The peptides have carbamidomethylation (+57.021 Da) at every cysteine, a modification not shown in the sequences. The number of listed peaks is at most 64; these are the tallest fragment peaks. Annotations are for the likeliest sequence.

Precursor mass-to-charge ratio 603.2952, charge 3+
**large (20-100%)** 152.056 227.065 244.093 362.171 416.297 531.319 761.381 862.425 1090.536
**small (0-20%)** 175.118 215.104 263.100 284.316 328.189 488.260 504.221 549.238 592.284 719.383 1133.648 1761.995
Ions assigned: 416.297 y3, 531.319 y4, 761.381 y6, 862.425 y7, 488.260 y8++, 1090.536 y9, 244.093 b2, 227.065 b2-NH3, 215.104 internal DV, 263.100 internal FD, 328.189 internal DVI, 362.171 internal FDV
Peptide candidates:
#1 DQFDVIDLTDN(deam)DIRK, 98%
Formula: C77H122N20O30
Theoretical neutral mass: 1806.8636 Da
Mass error: +0.1 ppm
Matched intensity: 68%
Bonds covered: 7 of 14
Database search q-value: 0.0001
Protein match: Probable U2 small nuclear ribonucleoprotein A' (mog-2, Q9BLB6)
Position in protein: 42-56
Measured neutral mass: 1806.864 Da

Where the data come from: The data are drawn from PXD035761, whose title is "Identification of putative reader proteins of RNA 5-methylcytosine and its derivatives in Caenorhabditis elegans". The analysed material came from Caenorhabditis elegans. Conditions of this sample: material: whole worm lysate, RNA bait pulldown; time: gravid adult; medium: NGM plates with E. coli HB101. The digesting enzyme was trypsin. The mass spectrometer used for acquisition was Q Exactive. Fragments with a clear isotope pattern were recalculated as singly charged ions.